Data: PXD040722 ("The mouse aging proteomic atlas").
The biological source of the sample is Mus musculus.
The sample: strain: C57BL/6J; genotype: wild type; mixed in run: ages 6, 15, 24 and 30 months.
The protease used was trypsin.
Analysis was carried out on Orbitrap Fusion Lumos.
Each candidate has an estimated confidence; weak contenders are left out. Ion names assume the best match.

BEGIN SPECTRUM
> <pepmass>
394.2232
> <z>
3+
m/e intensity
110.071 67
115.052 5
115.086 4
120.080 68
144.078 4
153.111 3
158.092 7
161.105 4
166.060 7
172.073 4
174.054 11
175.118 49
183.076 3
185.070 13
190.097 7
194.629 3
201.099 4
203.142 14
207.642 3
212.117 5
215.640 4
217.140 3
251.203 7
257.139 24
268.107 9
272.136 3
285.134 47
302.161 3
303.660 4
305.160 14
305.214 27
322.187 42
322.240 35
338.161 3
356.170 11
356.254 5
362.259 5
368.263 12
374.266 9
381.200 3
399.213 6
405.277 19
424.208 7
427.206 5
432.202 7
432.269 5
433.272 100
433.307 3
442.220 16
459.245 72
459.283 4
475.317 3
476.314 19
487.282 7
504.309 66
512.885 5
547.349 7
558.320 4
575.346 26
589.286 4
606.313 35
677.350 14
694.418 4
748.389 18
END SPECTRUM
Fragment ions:
175.118 → y1 +R
322.187 → y2 +F
459.245 → y3 +H
606.313 → y4 +F
303.660 → y4^2
677.350 → y5 +A
748.389 → y6 +A
433.272 → b1 +[TMTpro]-Q
504.309 → b2 +A
575.346 → b3 +A
158.092 → y1-17
305.160 → y2-17
442.220 → y3-17
589.286 → y4-17
487.282 → b2-17
558.320 → b3-17
405.277 → a1
476.314 → a2
547.349 → a3
257.139 → int(FH-28)
285.134 → int(FH)
356.170 → int(AFH)
427.206 → int(AAFH)
432.202 → int(FHF)
110.071 → imm H
120.080 → imm F
305.214 → cleaved tag
Putative IDs:
1. [TMTpro]-QAAFHFR | 0.99
PTMs: a TMTpro tag on the N-terminus | Monoisotopic mass: 1179.6474 Da | Precursor mass error: +0.3 ppm | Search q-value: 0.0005 | From protein: Amine oxidase (Aoc1l3, Q6WIZ7) | Neutral mass: 1179.648 Da | Order not shown by the fragments: none